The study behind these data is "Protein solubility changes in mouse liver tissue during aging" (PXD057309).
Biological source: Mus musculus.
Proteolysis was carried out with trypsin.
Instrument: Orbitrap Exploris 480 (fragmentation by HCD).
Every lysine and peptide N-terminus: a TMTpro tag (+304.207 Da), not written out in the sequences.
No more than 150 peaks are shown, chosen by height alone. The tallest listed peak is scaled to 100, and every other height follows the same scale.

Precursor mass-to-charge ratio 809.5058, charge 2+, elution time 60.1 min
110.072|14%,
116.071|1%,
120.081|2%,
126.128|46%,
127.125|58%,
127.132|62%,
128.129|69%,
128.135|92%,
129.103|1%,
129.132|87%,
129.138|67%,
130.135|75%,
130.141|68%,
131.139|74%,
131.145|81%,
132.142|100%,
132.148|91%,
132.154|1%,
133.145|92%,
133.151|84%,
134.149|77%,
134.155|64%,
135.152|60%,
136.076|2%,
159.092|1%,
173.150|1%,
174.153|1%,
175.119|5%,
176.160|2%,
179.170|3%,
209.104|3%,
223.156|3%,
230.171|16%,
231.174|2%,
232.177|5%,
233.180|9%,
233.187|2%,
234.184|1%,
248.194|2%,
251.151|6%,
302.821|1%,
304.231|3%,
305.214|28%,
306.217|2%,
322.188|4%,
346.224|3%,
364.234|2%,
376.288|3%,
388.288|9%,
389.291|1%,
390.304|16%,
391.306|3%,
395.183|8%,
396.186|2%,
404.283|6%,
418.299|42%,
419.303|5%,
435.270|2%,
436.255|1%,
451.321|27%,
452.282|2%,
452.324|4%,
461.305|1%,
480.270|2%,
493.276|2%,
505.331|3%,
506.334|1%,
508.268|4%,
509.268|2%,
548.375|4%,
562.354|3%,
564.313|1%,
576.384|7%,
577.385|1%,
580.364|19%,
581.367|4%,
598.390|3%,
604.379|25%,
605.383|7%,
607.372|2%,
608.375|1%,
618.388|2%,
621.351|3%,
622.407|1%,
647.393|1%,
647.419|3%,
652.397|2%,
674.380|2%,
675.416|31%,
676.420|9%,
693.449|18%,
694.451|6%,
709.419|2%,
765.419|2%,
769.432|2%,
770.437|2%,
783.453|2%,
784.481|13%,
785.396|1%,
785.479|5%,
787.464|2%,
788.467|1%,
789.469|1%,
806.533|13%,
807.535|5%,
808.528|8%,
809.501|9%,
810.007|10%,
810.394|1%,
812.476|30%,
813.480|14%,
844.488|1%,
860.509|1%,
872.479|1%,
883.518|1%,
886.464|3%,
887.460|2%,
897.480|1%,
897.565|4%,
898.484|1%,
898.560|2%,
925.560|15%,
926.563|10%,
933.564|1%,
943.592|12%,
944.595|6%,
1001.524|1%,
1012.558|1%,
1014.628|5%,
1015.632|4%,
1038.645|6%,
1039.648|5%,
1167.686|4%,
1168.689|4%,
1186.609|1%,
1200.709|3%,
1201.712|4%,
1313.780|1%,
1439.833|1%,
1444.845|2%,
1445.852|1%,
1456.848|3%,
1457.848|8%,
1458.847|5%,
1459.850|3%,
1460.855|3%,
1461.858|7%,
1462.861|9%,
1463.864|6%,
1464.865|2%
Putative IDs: {"LWAHLIEK": 0.99}
Chemical formula: C65[13C]14H126N14[15N]4O17
Explained intensity: 90%
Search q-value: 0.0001
Neutral mass: 1616.997 Da
Order not shown by the fragments: none
Peak identities: 110.072 [Imm-H], 126.128 [reporter], 127.125 [reporter], 127.132 [reporter], 128.129 [reporter], 128.135 [reporter], 129.132 [reporter], 129.138 [reporter], 130.135 [reporter], 130.141 [reporter], 131.139 [reporter], 131.145 [reporter], 132.142 [reporter], 132.148 [reporter], 132.154 [reporter], 133.145 [reporter], 133.151 [reporter], 134.149 [reporter], 134.155 [reporter], 135.152 [reporter], 159.092 [Imm-W], 209.104 [AH internal], 223.156 [HL-CO internal], 251.151 [HL internal], 305.214 [intact tag], 306.217 [intact tag 13C], 322.188 [AHL internal], 364.234 [HLI internal], 390.304 [a1], 391.306 [a1 13C], 395.183 [WAH internal], 396.186 [WAH internal 13C], 418.299 [b1], 419.303 [b1 13C], 435.270 [AHLI internal], 451.321 [y1], 452.324 [y1 13C], 493.276 [HLIE internal], 508.268 [WAHL internal], 509.268 [WAHL internal 13C], 562.354 [y2-H2O], 576.384 [a2], 577.385 [a2 13C], 580.364 [y2], 581.367 [y2 13C], 604.379 [b2], 605.383 [b2 13C], 647.419 [a3], 675.416 [b3], 676.420 [b3 13C], 693.449 [y3], 694.451 [y3 13C], 784.481 [a4], 785.479 [a4 13C], 806.533 [y4], 807.535 [y4 13C], 809.501 [precursor++], 810.007 [precursor++ 13C], 812.476 [b4], 813.480 [b4 13C], 897.565 [a5], 925.560 [b5], 926.563 [b5 13C], 943.592 [y5], 944.595 [y5 13C], 1014.628 [y6], 1015.632 [y6 13C], 1038.645 [b6], 1039.648 [b6 13C], 1167.686 [b7], 1168.689 [b7 13C], 1200.709 [y7], 1201.712 [y7 13C]